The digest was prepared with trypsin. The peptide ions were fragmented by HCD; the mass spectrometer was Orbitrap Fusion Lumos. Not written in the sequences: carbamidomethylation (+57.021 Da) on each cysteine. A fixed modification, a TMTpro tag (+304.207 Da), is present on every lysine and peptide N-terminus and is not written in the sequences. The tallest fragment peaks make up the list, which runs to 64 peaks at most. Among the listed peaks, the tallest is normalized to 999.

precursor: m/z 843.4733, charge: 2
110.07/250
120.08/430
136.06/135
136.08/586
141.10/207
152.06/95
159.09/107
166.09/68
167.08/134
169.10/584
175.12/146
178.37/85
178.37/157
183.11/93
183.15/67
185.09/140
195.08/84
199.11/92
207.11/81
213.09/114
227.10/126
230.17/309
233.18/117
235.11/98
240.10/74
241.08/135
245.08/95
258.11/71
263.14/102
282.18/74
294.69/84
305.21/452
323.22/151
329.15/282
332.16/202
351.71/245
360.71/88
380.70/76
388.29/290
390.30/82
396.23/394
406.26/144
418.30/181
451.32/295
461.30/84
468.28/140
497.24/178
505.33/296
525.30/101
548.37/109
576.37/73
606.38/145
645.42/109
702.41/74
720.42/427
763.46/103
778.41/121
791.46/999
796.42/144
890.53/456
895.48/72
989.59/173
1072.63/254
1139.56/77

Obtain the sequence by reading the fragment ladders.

The precursor ion (m/z 843.4733, charge 2+) has a neutral mass of 1684.932 Da.

Reading from the C-terminal end, the y series starts at water plus a proton (19.018):
y1 166.09: +147.07 = F
y2 329.15: +163.06 = Y
y4 497.24: +168.09 = a gap consistent with A + P
y(n) 796.42: +299.18 = a gap consistent with L/I + W
y(n) 895.48: +99.06 = V
From the last y ion up to MH+: 790.46 = an unread stretch

Beginning at a proton (1.007), read the b ions from the N-terminus:
b1 406.26: +405.25 = T with the terminal +304.21
b2 505.33: +99.07 = V
b3 606.38: +101.05 = T
b4 720.42: +114.04 = N
b5 791.46: +71.04 = A
b6 890.53: +99.07 = V
b7 989.59: +99.06 = V

Between the cleavages of b 989.59 and y 497.24, by the precursor mass: 200.12 = a gap consistent with L/I + S, or T + V

Reading, N- to C-terminus: TVTNAVV{200.12}{168.09}YF (unresolved stretches are given as masses).

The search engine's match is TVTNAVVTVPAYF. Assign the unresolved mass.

- TV: calculated 200.116, observed 200.12
- PA: calculated 168.090, observed 168.09
The whole peptide comes to 1684.936 Da, against 1684.932 measured.

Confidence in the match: secure
Identified fragments:
166.09  y1
329.15  y2
497.24  y4
796.42  y7
895.48  y8
406.26  b1
505.33  b2
606.38  b3
720.42  b4
791.46  b5
890.53  b6
989.59  b7
778.41  y7-H2O
702.41  b4-H2O
1072.63  b8-H2O
763.46  a5
141.10  PA-CO internal
169.10  PA internal
207.11  AY-CO internal
235.11  AY internal
332.16  PAY internal
120.08  Imm-F
136.08  Imm-Y
305.21  intact tag